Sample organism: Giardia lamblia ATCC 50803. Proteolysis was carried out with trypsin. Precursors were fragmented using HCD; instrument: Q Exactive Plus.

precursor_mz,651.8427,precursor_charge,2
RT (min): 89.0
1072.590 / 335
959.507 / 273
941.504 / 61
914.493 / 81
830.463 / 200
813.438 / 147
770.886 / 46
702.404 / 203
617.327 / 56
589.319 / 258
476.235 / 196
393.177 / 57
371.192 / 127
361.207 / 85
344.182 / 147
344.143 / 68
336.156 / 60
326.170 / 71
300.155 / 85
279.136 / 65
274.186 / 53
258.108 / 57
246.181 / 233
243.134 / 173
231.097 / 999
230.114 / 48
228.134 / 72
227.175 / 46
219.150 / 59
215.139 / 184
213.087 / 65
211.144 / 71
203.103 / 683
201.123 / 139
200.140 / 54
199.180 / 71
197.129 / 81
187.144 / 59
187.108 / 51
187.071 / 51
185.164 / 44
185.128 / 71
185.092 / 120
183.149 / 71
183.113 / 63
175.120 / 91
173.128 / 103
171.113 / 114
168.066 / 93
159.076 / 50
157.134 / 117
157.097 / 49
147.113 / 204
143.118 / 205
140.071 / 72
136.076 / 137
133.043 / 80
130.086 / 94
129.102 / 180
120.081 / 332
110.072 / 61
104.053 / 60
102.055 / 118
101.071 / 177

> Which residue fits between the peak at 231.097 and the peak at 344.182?
The spacing comes out at 113.085. That corresponds to leucine or isoleucine (L/I), residue mass 113.084.

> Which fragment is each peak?
147.113 = y1+ +K | 246.181 = y2+ +V | 361.207 = y3+ +D | 476.235 = y4+ +D | 589.319 = y5+ +L | 702.404 = y6+ +I | 830.463 = y7+ +Q | 959.507 = y8+ +E | 1072.590 = y9+ +L | 231.097 = b2+ +TE | 344.182 = b3+ +L | 129.102 = y1-H2O+ | 130.086 = y1-NH3+ | 813.438 = y7-NH3+ | 213.087 = b2-H2O+ | 326.170 = b3-H2O+ | 203.103 = a2+ | 199.180 = int IL-CO | 215.139 = int EL-CO | 227.175 = int IL | 230.114 = int EQ-CO | 243.134 = int EL | 258.108 = int EQ | 344.143 = int LDD | 371.192 = int LEQ | 101.071 = Q immonium | 102.055 = E immonium

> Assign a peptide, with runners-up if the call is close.
1) TELEQILDDVK [99%]

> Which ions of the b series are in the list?
b2 and b3.

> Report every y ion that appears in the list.
y1, y2, y3, y4, y5, y6, y7, y8 and y9.